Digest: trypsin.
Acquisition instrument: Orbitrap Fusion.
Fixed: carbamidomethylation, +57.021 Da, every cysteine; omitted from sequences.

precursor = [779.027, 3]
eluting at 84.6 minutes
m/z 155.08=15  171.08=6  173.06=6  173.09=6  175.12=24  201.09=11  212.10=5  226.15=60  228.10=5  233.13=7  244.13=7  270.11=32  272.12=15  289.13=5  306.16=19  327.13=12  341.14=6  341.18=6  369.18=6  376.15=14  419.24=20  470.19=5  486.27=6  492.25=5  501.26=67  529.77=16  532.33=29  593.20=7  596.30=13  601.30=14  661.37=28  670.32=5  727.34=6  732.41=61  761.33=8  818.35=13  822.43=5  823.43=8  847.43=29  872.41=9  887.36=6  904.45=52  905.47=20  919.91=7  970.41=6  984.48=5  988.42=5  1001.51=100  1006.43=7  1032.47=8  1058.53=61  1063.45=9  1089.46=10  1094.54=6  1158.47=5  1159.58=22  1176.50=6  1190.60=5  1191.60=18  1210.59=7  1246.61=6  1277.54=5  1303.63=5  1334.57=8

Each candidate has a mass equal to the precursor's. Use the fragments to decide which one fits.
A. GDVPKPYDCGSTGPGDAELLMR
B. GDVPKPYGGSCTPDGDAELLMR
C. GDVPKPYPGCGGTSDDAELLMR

Choice A, GDVPKPYDCGSTGPGDAELLMR. b and y ions matched to peaks: 24 for A, 14 for B and 12 for C.

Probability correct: 0.99
Fragment ions: 175.12 -> y1, 306.16 -> y2, 419.24 -> y3, 532.33 -> y4, 661.37 -> y5, 732.41 -> y6, 847.43 -> y7, 904.45 -> y8, 1001.51 -> y9, 501.26 -> y9(2+), 1058.53 -> y10, 529.77 -> y10(2+), 1159.58 -> y11, 1246.61 -> y12, 1303.63 -> y13, 919.91 -> y17(2+), 173.06 -> b2, 272.12 -> b3, 369.18 -> b4, 872.41 -> b8, 1089.46 -> b10, 1176.50 -> b11, 1277.54 -> b12, 1334.57 -> b13, 289.13 -> y2-17, 984.48 -> y9-17, 492.25 -> y9-18(2+), 244.13 -> a3, 341.18 -> a4, 155.08 -> internal-GP, 173.09 -> internal-AE-28, 201.09 -> internal-AE, 212.10 -> internal-GPG, 226.15 -> internal-PK, 270.11 -> internal-PGD, 327.13 -> internal-GPGD, 341.14 -> internal-PGDA, 376.15 -> internal-PYD, 470.19 -> internal-PGDAE, 593.20 -> internal-PYDCG, 601.30 -> internal-PKPYD, 761.33 -> internal-PKPYDC